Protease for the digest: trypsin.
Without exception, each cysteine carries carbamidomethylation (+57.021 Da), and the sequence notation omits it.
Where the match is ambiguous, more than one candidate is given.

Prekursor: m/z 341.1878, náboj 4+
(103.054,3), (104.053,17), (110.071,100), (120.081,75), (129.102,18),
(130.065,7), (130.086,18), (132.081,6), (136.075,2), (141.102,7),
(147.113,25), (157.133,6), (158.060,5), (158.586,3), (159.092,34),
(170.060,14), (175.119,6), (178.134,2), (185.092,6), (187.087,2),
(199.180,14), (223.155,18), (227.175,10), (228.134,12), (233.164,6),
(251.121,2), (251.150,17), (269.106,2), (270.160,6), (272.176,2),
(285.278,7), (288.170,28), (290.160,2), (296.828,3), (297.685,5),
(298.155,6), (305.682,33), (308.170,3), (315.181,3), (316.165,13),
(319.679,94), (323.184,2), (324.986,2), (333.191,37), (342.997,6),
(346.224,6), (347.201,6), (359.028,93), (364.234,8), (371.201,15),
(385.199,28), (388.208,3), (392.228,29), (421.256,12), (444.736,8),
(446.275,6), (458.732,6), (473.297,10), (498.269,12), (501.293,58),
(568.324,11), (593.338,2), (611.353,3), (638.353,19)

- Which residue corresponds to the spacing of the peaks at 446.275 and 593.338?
  Delta = 147.063; match: phenylalanine (F) (residue mass 147.068).

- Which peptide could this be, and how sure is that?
  HILHHMFIWK
Posterior probability: 0.99
Close rivals: none

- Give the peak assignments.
  110.071 -> H immonium, 319.679 -> b5++, 120.081 -> F immonium, 501.293 -> b4, 333.191 -> y2, 159.092 -> W immonium, 385.199 -> b6++, 147.113 -> y1, 638.353 -> b5, 223.155 -> a2, 130.086 -> y1-NH3, 129.102 -> y1-H2O, 104.053 -> M immonium, 251.150 -> b2, 371.201 -> y8+++, 199.180 -> int(IL-CO), 316.165 -> y2-NH3, 227.175 -> int(IL), 473.297 -> a4, 364.234 -> b3, 458.732 -> b7++, 446.275 -> y3, 346.224 -> b3-H2O, 158.586 -> y2-NH3++, 315.181 -> y2-H2O, 388.208 -> int(LHH), 269.106 -> int(HM), 593.338 -> y4

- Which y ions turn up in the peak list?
  y1, y2, y3, y4 and y8.

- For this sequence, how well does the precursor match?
  A theoretical m/z of 341.1879 puts the error at -0.4 ppm.